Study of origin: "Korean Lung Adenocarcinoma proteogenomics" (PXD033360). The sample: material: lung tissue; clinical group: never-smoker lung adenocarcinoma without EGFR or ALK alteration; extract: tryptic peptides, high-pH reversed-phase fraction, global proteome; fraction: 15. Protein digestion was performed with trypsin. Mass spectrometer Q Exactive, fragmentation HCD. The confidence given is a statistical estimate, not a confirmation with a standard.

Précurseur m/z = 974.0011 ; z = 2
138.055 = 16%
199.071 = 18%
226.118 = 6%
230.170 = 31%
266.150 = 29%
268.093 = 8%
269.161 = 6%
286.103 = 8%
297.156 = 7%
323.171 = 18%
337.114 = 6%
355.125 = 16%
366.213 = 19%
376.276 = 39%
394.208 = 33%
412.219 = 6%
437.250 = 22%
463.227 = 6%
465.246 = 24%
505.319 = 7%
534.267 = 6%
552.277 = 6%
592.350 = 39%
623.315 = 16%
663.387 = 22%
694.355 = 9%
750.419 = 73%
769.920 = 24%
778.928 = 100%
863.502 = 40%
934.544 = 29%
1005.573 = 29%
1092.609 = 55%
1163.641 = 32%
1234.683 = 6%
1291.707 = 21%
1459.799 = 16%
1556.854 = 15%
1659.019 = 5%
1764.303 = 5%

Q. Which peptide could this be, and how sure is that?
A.
#1 (ac)-SSSSPPAGAASAAISASEK(tmt): confident

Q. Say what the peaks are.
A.
  376.276 y1
  505.319 y2
  592.350 y3
  663.387 y4
  750.419 y5
  863.502 y6
  934.544 y7
  1005.573 y8
  1092.609 y9
  1163.641 y10
  1234.683 y11
  1291.707 y12
  1459.799 y14
  1556.854 y15
  778.928 y15++
  769.920 y15-H2O++
  199.071 b2-H2O
  286.103 b3-H2O
  226.118 int. PAG
  266.150 int. PPA
  297.156 int. PAGA
  323.171 int. PPAG
  394.208 int. PPAGA
  465.246 int. PPAGAA
  230.170 tag ion

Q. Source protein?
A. Serine/threonine-protein phosphatase 2A 56 kDa regulatory subunit alpha isoform (PPP2R5A, Q15172), residues 2 to 20.

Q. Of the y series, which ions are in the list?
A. y1, y2, y3, y4, y5, y6, y7, y8, y9, y10, y11, y12, y14 and y15.

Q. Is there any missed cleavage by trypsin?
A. Missed sites: 0.